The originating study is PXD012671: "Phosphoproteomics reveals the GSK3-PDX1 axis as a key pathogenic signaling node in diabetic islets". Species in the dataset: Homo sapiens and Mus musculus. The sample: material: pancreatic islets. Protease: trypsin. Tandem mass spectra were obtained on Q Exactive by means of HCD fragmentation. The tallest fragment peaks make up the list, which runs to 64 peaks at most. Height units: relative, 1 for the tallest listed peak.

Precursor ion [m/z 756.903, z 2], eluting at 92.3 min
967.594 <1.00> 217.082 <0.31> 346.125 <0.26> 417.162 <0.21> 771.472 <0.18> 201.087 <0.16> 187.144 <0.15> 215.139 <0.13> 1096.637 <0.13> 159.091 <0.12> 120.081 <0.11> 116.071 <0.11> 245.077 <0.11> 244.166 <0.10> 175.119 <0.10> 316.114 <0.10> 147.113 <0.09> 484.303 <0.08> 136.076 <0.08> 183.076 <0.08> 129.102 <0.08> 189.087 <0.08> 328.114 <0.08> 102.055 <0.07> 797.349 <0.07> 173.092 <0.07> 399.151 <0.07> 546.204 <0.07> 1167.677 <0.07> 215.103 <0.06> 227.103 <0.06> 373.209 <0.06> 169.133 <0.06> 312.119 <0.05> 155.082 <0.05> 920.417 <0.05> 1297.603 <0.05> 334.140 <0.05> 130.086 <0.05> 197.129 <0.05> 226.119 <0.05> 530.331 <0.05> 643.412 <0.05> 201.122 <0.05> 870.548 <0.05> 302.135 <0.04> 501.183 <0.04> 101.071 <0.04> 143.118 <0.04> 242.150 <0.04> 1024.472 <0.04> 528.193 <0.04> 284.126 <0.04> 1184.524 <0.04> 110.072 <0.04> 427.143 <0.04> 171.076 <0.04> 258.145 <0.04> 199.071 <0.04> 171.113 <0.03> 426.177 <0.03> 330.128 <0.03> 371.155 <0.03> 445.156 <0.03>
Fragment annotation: y9+ 967.594, b2+ 217.082, b3+ 346.125, b4+ 417.162, y7+ 771.472, int. EA 201.087, y10+ 1096.637, int. DE 245.077, y1+ 175.119, int. DEA 316.114, y9++ 484.303, int. EA-H2O 183.076, a2+ 189.087, b3-H2O+ 328.114, immonium E 102.055, int. EA-CO 173.092, b4-H2O+ 399.151, b5+ 546.204, y11+ 1167.677, int. EP 227.103, int. PV-CO 169.133, int. EAE-H2O 312.119, int. PV 197.129, y4+ 530.331, y5+ 643.412, y8+ 870.548, int. GAL 242.150, b5-H2O+ 528.193, b2-H2O+ 199.071, int. EAE 330.128, int. DEAE 445.156
First choice: TDEAEPVGALLLER (almost certain, 99%)
Calculated mass: 1511.7831 Da | Intensity explained: 65% | Bonds covered: 9 of 13 | From protein: Pleckstrin homology domain-containing family J member 1 (PLEKHJ1, Q9NW61) | Protein positions: 50-63 | Protein's organism: Homo sapiens | Observed mass: 1511.791 Da